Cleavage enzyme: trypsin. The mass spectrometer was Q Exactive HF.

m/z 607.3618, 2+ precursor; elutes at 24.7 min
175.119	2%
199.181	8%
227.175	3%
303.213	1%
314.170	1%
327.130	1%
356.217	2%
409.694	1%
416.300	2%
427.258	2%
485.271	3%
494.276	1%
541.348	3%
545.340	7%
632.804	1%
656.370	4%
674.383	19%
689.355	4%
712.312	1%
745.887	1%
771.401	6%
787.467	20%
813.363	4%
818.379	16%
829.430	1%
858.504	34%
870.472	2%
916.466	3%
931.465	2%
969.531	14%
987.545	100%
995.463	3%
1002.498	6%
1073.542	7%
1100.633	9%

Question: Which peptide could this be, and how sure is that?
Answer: ALEILELEKR (confidence 0.98)

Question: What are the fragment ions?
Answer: y1 = 175.119; y2 = 303.213; b3 = 314.170; b4 = 427.258; y4 = 545.340; y5-H2O = 656.370; y5 = 674.383; y6 = 787.467